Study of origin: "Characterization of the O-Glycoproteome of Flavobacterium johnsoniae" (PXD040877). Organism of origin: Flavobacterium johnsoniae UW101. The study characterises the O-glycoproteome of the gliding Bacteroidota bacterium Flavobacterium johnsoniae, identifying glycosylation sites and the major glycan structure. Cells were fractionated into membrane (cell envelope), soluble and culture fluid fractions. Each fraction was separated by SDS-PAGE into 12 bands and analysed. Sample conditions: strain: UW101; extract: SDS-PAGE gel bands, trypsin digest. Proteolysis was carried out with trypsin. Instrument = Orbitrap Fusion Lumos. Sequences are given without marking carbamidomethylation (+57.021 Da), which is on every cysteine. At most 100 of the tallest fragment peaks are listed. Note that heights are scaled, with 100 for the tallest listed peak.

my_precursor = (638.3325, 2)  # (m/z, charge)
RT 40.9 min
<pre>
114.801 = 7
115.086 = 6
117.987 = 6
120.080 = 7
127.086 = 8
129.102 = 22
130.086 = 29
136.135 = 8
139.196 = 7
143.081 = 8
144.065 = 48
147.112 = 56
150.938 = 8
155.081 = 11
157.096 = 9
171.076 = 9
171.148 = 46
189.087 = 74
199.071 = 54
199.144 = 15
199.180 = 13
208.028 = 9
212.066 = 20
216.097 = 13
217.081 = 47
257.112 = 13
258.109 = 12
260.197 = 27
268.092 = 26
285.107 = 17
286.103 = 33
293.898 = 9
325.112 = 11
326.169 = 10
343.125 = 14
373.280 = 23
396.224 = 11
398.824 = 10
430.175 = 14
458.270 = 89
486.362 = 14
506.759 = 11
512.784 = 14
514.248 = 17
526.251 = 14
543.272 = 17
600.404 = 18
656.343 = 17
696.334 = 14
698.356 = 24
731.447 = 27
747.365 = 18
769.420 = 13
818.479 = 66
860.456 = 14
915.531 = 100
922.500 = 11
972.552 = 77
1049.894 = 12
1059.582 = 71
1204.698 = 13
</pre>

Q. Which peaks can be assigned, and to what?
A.
127.086 → internal GP-CO
129.102 → y1-H2O
130.086 → y1-NH3
147.112 → y1
155.081 → internal GP
189.087 → a2
199.071 → b2-H2O
217.081 → b2
260.197 → y2
286.103 → b3-H2O
343.125 → b4-H2O
373.280 → y3
430.175 → internal PSMN
458.270 → y8++
486.362 → y4
600.404 → y5
656.343 → internal PSMNIL
731.447 → y6
818.479 → y7
915.531 → y8
972.552 → y9
1059.582 → y10

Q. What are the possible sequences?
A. DTSGPSMNILIK
Estimated confidence: 0.99
Alternative assignments: none

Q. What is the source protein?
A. Putative K(+)-stimulated pyrophosphate-energized sodium pump (hppA, A5FJW6), residues 698 to 709.